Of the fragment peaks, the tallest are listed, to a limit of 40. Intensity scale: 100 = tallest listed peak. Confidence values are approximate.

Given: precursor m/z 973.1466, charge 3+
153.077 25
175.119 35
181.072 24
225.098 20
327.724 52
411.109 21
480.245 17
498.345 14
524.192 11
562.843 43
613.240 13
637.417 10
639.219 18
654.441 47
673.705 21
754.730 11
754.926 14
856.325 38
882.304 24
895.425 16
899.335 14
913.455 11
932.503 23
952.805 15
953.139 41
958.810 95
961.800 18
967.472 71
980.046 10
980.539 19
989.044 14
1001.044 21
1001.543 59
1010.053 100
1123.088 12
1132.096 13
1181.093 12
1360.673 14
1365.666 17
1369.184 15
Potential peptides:
* (carb)-HSC(cam)LDQDPEQRPTADELLDRPLLR - 90%
PTMs: carbamylation on the N-terminus and carbamidomethylation on C3
Precursor error: +1.1 ppm
Share of listed intensity explained: 56%
Source protein: Serine/threonine-protein kinase Nek9 (NEK9, Q8TD19)
Taxon: Homo sapiens
Measured neutral mass: 2916.418 Da
Residues whose order the peaks leave open: S2-D7, P8-R11, P12-D15, E16-D19, P21-L23
Peak identities: 1010.053 = y17++; 967.472 = prec-NH3+++; 1001.543 = y17-NH3++; 327.724 = y5++; 654.441 = y5+; 562.843 = y9++; 175.119 = y1+; 153.077 = a1+; 882.304 = b7-NH3+; 181.072 = b1+; 1001.044 = y17-H2O++; 1369.184 = y23++; 754.926 = y13++; 1360.673 = y23-NH3++; 498.345 = y4+; 899.335 = b7+; 1123.088 = y19-NH3++; 637.417 = y5-NH3+

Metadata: Sample species: Homo sapiens. Sample details: clinical group: histologically normal; time: adult; material: monocytes; extract: basic reversed-phase peptide fractionation; method: basic reversed-phase fractionation, LTQ Orbitrap Elite; fraction: 05. Fragmentation used: HCD.